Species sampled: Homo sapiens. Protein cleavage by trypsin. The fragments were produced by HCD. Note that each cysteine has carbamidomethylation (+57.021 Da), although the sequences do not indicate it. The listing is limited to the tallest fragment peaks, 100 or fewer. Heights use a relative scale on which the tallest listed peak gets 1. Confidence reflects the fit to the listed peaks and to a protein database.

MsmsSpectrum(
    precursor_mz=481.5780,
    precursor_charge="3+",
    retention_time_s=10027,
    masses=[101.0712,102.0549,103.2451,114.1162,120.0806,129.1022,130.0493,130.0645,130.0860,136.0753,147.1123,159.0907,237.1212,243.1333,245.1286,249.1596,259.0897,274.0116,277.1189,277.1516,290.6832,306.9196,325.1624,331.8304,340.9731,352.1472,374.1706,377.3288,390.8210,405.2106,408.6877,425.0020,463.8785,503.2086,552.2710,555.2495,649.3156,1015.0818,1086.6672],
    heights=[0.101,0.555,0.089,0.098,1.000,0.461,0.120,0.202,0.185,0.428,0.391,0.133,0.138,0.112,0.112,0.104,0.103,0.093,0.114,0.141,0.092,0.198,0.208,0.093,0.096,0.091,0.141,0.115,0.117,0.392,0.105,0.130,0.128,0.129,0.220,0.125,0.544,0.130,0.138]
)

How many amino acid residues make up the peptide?
The peptide has 11 residues.

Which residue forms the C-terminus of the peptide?
Lysine (K)

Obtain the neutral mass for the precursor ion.
1441.712 Da; that is (m/z − 1.00728) times 3.

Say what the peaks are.
101.0712 [imm Q], 102.0549 [imm E], 120.0806 [imm F], 129.1022 [y1-H2O], 130.0860 [y1-NH3], 136.0753 [imm Y], 147.1123 [y1], 243.1333 [internal IE], 245.1286 [internal PF], 249.1596 [a2], 259.0897 [internal EE], 277.1189 [internal FE], 277.1516 [b2], 325.1624 [y5(2+)], 374.1706 [internal EPF], 405.2106 [b3], 503.2086 [internal EPFE], 552.2710 [b4], 649.3156 [y5]

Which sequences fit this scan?
LYQFIEPFEEK - 0.99

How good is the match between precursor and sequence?
m/z calculated: 481.5783. Resulting error: -0.5 ppm.

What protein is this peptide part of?
CCR4-NOT transcription complex subunit 10 (CNOT10, Q9H9A5), residues 136 to 146.

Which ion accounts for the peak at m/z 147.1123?
m/z 147.1123: y1, the last residue (K), charge 1+.

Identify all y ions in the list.
y1 and y5.